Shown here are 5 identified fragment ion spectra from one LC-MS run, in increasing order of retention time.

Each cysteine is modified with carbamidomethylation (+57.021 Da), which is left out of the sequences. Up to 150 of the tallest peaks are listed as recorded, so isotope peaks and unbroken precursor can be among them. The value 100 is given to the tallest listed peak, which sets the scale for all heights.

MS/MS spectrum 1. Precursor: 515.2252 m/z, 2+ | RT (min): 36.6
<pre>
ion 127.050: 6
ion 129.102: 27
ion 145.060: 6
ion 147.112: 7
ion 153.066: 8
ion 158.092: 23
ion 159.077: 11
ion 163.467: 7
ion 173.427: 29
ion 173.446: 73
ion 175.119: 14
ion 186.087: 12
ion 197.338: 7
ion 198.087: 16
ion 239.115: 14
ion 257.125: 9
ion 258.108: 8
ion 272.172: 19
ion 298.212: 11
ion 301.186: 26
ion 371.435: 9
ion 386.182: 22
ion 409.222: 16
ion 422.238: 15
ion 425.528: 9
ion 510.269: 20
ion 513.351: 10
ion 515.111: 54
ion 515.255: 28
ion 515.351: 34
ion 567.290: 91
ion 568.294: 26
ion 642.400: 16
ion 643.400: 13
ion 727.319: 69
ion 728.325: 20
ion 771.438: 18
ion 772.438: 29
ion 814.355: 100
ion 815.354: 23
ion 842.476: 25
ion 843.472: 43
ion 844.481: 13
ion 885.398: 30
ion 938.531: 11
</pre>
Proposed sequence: GSASCGTSFR
Conf.: 99%
Calculated monoisotopic mass: 1028.4345 Da | Protein's organism: Mus musculus | Stretches of unproven order: G1-S2, S8-F9
Labelled peaks:
127.050,b2-H2O
145.060,b2
158.092,y1-NH3
159.077,SA internal
175.119,y1
198.087,b3-H2O
409.222,y3
510.269,y4
567.290,y5
568.294,y5 13C
727.319,y6
728.325,y6 13C
814.355,y7
815.354,y7 13C
885.398,y8
Further peaks fit a co-eluting peptide: NAAEELKPR, charge 2, m/z 514.28; its peaks: b2 186.087, b3 257.125, y2 272.172, y4 513.351, y5 642.400, y6 771.438, y7 842.476

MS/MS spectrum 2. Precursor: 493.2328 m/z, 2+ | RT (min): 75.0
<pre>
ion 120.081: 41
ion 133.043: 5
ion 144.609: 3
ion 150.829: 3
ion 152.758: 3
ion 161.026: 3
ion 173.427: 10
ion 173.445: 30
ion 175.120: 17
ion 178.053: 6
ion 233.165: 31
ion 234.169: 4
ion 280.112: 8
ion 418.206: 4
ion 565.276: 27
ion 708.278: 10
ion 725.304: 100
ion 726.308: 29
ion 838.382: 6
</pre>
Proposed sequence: FICFQDR
Conf.: 99%
Calculated monoisotopic mass: 984.4487 Da | Protein's organism: Mus musculus | Stretches of unproven order: Q5-D6
Labelled peaks:
120.081,F immonium
133.043,C(cam) immonium
175.120,y1
233.165,a2
234.169,a2 13C
418.206,y3
565.276,y4
708.278,y5-NH3
725.304,y5
726.308,y5 13C
838.382,y6

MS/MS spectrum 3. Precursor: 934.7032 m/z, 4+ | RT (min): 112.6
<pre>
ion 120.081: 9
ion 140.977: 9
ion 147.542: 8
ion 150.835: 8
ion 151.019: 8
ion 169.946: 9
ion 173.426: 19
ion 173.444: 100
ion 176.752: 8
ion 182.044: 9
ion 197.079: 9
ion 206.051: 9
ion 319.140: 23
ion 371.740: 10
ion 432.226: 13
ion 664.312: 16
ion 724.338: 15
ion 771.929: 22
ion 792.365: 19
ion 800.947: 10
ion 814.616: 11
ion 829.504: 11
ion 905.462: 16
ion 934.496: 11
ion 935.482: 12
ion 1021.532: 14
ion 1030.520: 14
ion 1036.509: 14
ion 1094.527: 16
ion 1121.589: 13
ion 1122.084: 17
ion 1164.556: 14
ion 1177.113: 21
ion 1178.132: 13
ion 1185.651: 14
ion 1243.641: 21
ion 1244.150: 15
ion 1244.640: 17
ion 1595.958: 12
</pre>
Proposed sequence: THNLEETSEQNAILQHTLQQQQQMLQQETMR
Conf.: 90%
Calculated monoisotopic mass: 3734.7741 Da | Protein's organism: Mus musculus | Stretches of unproven order: T1-E6, T7-L18, Q27-R31
Labelled peaks:
664.312,y5
724.338,b6
792.365,y6
905.462,y7
1030.520,b18(2+)
1036.509,y8
1094.527,b19(2+)
1164.556,y9

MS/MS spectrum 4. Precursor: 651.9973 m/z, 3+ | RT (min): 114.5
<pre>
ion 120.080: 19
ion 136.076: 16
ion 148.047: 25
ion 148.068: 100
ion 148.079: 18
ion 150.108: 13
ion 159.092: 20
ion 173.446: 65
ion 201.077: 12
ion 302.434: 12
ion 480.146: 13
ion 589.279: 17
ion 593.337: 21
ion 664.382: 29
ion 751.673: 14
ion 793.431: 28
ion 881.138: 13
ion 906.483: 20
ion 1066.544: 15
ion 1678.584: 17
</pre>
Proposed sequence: SNHLHLWCLEATGLFR
Conf.: 90%
Calculated monoisotopic mass: 1952.9679 Da | Protein's organism: Mus musculus | Stretches of unproven order: S1-H5, L6-W7, C8-L9, T12-R16
Labelled peaks:
120.080,F immonium
159.092,W immonium
589.279,b5
593.337,y5
664.382,y6
793.431,y7
1066.544,y9

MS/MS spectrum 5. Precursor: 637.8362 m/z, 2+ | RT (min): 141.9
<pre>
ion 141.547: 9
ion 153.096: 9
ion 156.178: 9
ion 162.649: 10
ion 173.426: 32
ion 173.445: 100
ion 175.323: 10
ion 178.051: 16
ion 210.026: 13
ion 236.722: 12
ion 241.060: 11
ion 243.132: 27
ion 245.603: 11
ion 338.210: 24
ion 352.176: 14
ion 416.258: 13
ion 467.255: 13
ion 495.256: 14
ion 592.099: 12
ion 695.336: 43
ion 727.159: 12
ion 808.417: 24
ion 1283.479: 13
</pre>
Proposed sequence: (-17.03)-QLLEIAESNFK
Conf.: 90%
Calculated monoisotopic mass: 1273.6554 Da | Protein's organism: Mus musculus | Stretches of unproven order: Q1-L3, A6-E7, S8-K11
Labelled peaks:
338.210,b3
467.255,b4
495.256,y4
695.336,y6
808.417,y7

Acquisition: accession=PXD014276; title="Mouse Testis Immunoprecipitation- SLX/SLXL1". The biological source of the sample is Mus musculus. Immunoprecipitation of SLX/SLXL1 from mouse testis lysate followed by mass spectrometry. Testes from wild type, Slx knockout, Slxl1 knockout and double knockout males were compared to identify interacting proteins. Conditions of this sample: material: testis lysate; treatment: SLX/SLXL1 antibody immunoprecipitation. Digestion was done with trypsin. The method of fragmentation was HCD.